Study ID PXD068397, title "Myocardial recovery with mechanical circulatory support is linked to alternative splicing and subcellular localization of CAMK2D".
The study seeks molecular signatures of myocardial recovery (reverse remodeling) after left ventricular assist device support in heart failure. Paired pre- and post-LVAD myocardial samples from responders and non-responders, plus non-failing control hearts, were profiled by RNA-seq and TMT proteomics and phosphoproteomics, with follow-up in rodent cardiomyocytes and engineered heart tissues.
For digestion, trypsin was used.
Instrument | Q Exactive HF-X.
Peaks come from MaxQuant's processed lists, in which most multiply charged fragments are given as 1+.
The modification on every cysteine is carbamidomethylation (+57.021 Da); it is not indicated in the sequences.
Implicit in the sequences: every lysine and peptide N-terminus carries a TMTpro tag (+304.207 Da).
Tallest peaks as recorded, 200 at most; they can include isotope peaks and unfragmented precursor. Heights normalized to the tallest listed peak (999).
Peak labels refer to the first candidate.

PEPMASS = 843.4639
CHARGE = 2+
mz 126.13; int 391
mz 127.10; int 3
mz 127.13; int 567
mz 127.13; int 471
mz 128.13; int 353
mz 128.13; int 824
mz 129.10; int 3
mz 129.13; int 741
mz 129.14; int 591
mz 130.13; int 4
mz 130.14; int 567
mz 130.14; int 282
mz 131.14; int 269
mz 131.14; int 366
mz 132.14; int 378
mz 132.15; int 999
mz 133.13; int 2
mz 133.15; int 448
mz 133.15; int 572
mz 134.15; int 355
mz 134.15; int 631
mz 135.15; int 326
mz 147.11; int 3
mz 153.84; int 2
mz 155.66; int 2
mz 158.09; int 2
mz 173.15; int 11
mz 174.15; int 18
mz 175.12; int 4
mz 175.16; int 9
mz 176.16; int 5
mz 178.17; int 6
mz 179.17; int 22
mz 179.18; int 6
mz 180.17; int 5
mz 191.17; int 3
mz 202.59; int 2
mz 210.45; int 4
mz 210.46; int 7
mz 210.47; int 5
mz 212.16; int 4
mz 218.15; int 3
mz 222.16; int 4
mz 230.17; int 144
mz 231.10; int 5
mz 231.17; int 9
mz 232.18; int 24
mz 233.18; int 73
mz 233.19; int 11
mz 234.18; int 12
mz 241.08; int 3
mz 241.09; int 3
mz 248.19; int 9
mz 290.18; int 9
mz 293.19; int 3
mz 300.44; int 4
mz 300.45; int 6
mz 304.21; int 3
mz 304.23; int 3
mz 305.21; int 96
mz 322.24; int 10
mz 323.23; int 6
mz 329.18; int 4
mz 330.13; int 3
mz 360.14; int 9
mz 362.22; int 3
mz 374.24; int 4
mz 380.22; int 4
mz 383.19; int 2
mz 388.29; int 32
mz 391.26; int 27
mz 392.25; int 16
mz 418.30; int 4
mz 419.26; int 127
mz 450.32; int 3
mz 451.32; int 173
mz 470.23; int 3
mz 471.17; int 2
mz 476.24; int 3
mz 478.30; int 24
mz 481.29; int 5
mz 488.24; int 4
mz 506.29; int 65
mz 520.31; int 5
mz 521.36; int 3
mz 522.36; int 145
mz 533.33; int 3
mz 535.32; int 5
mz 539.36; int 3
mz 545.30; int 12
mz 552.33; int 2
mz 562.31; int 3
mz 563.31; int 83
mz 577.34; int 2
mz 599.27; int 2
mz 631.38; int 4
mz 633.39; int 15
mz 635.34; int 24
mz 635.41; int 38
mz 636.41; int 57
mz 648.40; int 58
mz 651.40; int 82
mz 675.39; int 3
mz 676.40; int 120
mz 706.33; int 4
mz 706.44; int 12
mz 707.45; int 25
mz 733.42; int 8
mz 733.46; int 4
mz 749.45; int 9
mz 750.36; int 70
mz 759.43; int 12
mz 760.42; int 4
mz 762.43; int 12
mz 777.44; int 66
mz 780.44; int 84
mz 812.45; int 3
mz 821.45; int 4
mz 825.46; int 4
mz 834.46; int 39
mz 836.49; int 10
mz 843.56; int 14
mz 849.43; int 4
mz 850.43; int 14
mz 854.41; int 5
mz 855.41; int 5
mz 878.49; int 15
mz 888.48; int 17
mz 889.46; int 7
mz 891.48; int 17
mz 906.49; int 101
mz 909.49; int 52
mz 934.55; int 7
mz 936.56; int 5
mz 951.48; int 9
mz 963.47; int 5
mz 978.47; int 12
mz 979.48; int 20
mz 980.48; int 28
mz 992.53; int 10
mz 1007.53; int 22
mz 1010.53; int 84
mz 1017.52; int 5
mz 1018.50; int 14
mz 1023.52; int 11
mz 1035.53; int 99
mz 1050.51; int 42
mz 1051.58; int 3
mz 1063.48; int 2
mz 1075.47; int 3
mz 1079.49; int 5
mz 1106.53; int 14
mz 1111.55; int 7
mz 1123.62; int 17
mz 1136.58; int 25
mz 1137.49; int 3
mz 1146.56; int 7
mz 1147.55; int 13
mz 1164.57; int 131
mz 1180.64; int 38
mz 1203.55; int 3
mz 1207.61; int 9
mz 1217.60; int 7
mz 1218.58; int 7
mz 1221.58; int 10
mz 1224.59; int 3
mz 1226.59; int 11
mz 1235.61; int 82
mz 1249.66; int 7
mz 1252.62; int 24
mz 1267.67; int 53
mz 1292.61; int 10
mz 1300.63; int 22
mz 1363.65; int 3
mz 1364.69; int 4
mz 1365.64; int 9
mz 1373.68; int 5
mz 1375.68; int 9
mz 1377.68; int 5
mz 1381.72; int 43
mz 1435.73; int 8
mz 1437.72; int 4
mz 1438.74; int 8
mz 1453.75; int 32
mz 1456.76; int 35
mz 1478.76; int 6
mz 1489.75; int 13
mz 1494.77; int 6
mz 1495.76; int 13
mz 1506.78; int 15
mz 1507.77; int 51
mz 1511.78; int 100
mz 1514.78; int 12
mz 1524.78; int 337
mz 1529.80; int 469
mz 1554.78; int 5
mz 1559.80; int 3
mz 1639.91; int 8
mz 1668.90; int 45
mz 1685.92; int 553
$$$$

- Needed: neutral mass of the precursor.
  With 1.00728 as the proton mass, (m/z − 1.00728) × 2 = 1684.913 Da.

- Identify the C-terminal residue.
  Lysine (K).

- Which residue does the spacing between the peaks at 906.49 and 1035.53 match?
  Observed 129.04, residue mass 129.04, matched to glutamate (E).

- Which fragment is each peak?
  y1 +K (451.32); y2 +A (522.36); y3 +E (651.40); y4 +E (780.44); y5 +E (909.49); y6 +T (1010.53); y7 +L (1123.62); y7^2 (562.31); y8 +G (1180.64); y9 +S (1267.67); b1 +N (419.26); b2 +S (506.29); b3 +G (563.31); b4 +L (676.40); b5 +T (777.44); b6 +E (906.49); b7 +E (1035.53); b8 +E (1164.57); b9 +A (1235.61); y3-H2O (633.39); y4-H2O (762.43); y5-H2O (891.48); y6-H2O (992.53); y9-H2O (1249.66); b3-H2O (545.30); b5-H2O (759.43); b5-NH3 (760.42); b6-H2O (888.48); b6-NH3 (889.46); b7-H2O (1017.52); b7-NH3 (1018.50); b8-H2O (1146.56); b8-NH3 (1147.55); b9-H2O (1217.60); b9-NH3 (1218.58); a1 (391.26); a2 (478.30); a3 (535.32); a4 (648.40); a5 (749.45); a6 (878.49); a7 (1007.53); a8 (1136.58); a9 (1207.61); precursor-H2O^2 (834.46); precursor (1685.92); int EEA (330.13); int TEE (360.14); whole tag (305.21); reporter ion (126.13); reporter ion (127.13); reporter ion (127.13); reporter ion (128.13); reporter ion (128.13); reporter ion (129.13); reporter ion (129.14); reporter ion (130.13); reporter ion (130.14); reporter ion (130.14); reporter ion (131.14); reporter ion (131.14); reporter ion (132.14); reporter ion (132.15); reporter ion (133.15); reporter ion (133.15); reporter ion (134.15); reporter ion (134.15); reporter ion (135.15)

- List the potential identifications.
  - NSGLTEEEAK, 99%

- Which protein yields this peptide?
  Complement component C6 (C6, P13671), residues 388 to 397.